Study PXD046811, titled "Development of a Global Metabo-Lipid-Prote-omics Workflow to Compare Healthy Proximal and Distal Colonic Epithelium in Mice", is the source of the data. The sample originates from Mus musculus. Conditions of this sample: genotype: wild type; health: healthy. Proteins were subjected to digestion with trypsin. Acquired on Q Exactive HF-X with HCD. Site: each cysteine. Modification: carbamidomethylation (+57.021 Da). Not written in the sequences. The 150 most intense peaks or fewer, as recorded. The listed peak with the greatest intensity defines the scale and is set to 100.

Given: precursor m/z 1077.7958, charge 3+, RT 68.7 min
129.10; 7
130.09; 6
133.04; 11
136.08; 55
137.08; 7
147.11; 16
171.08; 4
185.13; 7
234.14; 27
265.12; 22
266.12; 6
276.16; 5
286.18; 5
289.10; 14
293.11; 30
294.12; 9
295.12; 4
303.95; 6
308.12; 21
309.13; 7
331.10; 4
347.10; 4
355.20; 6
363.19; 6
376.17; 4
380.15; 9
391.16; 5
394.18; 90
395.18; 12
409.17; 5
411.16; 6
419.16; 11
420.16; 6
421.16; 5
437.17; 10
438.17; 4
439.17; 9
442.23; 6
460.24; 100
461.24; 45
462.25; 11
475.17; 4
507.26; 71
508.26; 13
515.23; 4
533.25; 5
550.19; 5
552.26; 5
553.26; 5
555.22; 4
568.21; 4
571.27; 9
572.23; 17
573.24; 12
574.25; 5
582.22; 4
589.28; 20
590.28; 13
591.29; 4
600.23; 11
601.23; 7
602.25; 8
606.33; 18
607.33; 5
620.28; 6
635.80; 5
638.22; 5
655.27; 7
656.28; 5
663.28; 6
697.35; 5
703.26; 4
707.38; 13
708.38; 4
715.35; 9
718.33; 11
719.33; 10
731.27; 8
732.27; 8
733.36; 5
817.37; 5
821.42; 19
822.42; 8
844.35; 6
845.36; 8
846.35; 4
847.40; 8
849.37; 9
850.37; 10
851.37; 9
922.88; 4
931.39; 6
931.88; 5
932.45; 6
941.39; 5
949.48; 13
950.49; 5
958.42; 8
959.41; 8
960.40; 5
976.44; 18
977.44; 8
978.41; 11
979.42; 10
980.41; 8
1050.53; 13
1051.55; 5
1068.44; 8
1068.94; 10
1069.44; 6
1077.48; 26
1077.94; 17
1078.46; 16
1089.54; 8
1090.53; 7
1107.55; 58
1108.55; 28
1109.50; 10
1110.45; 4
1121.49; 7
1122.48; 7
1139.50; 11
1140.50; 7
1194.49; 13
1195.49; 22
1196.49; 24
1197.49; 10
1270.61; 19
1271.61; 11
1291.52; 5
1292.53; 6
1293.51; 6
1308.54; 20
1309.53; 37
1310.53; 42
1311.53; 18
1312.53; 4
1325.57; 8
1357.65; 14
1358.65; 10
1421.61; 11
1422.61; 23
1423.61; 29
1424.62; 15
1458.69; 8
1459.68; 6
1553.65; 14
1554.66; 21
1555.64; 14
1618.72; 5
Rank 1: LATSCSLNEYGECQCTSYGTQNTVICSK (99%)
Mods: only the fixed ones
Precursor mass error: +1.0 ppm
Cleavages seen: 23 of 27
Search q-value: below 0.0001
Protein: Epithelial cell adhesion molecule (Epcam, Q99JW5)
Protein positions: 34-61
Organism: Mus musculus
Precursor neutral mass: 3230.366 Da
What each peak is:
- 129.10: y1-18
- 130.09: y1-17
- 133.04: immonium C(cam)
- 136.08: immonium Y
- 137.08: immonium Y M+1
- 147.11: y1
- 185.13: b2
- 234.14: y2
- 265.12: int. EY-28
- 266.12: int. EY-28 M+1
- 286.18: b3
- 289.10: int. CQ
- 293.11: int. EY
- 294.12: int. EY M+1
- 308.12: int. SYG
- 309.13: int. SYG M+1
- 347.10: int. GEC
- 355.20: b4-18
- 376.17: y3-18
- 394.18: y3
- 395.18: y3 M+1
- 409.17: int. TSYG
- 420.16: int. ATSC
- 507.26: y4
- 508.26: y4 M+1
- 515.23: b5-18
- 533.25: b5
- 606.33: y5
- 607.33: y5 M+1
- 620.28: b6
- 635.80: y11^2
- 707.38: y6
- 708.38: y6 M+1
- 715.35: b7-18
- 733.36: b7
- 821.42: y7
- 822.42: y7 M+1
- 847.40: b8
- 932.45: y8-17
- 949.48: y8
- 958.42: b9-18
- 959.41: b9-17
- 976.44: b9
- 977.44: b9 M+1
- 1050.53: y9
- 1089.54: y10-18
- 1090.53: y10-17
- 1107.55: y10
- 1108.55: y10 M+1
- 1121.49: b10-18
- 1122.48: b10-17
- 1139.50: b10
- 1140.50: b10 M+1
- 1270.61: y11
- 1271.61: y11 M+1
- 1308.54: b12-17
- 1325.57: b12
- 1357.65: y12
- 1358.65: y12 M+1
- 1458.69: y13
- 1459.68: y13 M+1
- 1618.72: y14